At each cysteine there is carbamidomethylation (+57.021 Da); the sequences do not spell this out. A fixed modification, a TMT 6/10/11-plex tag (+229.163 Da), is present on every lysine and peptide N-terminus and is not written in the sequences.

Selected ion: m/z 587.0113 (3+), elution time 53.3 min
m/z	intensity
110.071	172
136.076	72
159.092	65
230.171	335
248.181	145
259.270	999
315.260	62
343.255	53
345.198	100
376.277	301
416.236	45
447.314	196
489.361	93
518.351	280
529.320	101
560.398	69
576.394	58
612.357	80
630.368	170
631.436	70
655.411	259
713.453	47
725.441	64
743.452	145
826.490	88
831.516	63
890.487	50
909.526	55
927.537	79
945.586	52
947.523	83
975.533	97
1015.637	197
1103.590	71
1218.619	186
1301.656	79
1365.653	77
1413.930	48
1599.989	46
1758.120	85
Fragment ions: 110.071 = Imm-H; 230.171 = cleaved tag; 345.198 = b(1); 376.277 = y(1); 416.236 = b(2); 447.314 = y(2); 518.351 = y(3); 529.320 = b(3); 612.357 = b(4)-H2O; 630.368 = b(4); 655.411 = y(4); 725.441 = b(5)-H2O; 743.452 = b(5); 826.490 = b(6)-CH4SO; 890.487 = b(6); 927.537 = b(7)-CH4SO
Candidates:
* DAITLM(+15.99)TLHAAK, 0.99
Precursor mass error: +0.3 ppm
Bond coverage: 10 of 11
Species: Bacillus subtilis
Observed mass: 1758.012 Da
Residues the ladder does not order: T7-L8

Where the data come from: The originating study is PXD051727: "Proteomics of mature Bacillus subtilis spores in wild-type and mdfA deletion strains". Species sampled: Bacillus subtilis PY79. The protease here was trypsin. Spectrometer: Orbitrap Fusion.